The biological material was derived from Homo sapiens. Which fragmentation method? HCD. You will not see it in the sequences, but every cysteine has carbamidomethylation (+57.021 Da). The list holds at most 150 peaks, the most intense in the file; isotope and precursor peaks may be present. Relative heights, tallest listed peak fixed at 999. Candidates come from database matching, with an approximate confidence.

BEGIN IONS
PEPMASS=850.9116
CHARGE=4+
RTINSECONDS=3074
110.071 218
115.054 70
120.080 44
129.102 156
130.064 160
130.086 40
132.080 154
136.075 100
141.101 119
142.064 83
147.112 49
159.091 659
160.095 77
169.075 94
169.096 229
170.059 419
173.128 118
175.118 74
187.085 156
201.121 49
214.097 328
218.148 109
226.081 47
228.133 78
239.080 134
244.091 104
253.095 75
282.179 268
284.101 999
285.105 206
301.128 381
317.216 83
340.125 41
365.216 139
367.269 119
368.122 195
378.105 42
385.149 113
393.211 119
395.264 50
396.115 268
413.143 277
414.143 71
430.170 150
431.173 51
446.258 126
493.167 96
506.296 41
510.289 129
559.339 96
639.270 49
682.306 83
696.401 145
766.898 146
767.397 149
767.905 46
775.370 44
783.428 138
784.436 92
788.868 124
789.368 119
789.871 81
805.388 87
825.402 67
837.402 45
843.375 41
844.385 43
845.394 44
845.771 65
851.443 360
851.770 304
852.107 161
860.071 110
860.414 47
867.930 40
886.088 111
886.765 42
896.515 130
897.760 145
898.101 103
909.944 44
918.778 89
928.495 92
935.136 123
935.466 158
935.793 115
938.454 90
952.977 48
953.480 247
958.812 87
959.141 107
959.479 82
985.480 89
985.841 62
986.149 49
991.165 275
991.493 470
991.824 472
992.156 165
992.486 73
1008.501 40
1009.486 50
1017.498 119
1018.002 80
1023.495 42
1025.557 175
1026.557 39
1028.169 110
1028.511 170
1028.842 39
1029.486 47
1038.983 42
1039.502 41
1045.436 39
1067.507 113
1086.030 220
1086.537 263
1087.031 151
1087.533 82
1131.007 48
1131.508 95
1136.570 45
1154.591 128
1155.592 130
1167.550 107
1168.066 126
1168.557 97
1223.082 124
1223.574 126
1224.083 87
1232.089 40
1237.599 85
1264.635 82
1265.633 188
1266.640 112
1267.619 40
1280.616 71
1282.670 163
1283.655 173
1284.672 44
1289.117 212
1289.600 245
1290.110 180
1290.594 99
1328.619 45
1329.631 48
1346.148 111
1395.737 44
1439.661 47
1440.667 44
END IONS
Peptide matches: {"WNEPALIDQYHEGLSDHIQEELSHLEVAK": "secure, 99%"}
Mods: none
Elemental formula: C151H226N40O50
Matched intensity: 56%
Bonds covered: 23 of 28
Taxon: Homo sapiens
Neutral mass: 3399.617 Da
Fragment ions: y1 147.112 | y2 218.148 | y3 317.216 | y4 446.258 | y5 559.339 | y6 696.401 | y7 783.428 | y8 896.515 | y9 1025.557 | y10 1154.591 | y11 1282.670 | y12 1395.737 | y13 2+ 766.898 | y15 2+ 867.930 | y17 2+ 952.977 | y18 2+ 1017.498 | y19 2+ 1086.030 | y20 2+ 1167.550 | y22 2+ 1289.117 | y24 3+ 935.136 | y25 3+ 958.812 | y26 3+ 991.165 | b2 301.128 | b3 430.170 | b9 1067.507 | y1-H2O 129.102 | y1-NH3 130.086 | y2-NH3 201.121 | y10-H2O 1136.570 | y11-H2O 1264.635 | y11-NH3 1265.633 | y18-H2O 2+ 1008.501 | y21-NH3 2+ 1223.082 | b2-NH3 284.101 | b3-NH3 413.143 | int PA-CO 141.101 | int PA 169.096 | int NE-H2O 226.081 | int NE 244.091 | int PAL 282.179 | int SDH 340.125 | int PALI 395.264 | int PALID 510.289 | Imm-H 110.071 | Imm-Y 136.075 | Imm-W 159.091 | Imm-W isotope 160.095 | b2-NH3 isotope 285.105 | b3-NH3 isotope 414.143 | b3 isotope 431.173 | y13 2+ isotope 767.397 | y13 2+ 2nd isotope 767.905 | y7 isotope 784.436 | y24 3+ isotope 935.466 | y24 3+ 2nd isotope 935.793 | y25 3+ isotope 959.141 | y25 3+ 2nd isotope 959.479 | y26 3+ isotope 991.493 | y26 3+ 2nd isotope 991.824 | y26 3+ 3rd isotope 992.156 | y18 2+ isotope 1018.002 | y9 isotope 1026.557 | y19 2+ isotope 1086.537 | y19 2+ 2nd isotope 1087.031 | y19 2+ 3rd isotope 1087.533 | y10 isotope 1155.592 | y21-NH3 2+ isotope 1223.574 | y21-NH3 2+ 2nd isotope 1224.083 | y11-NH3 isotope 1266.640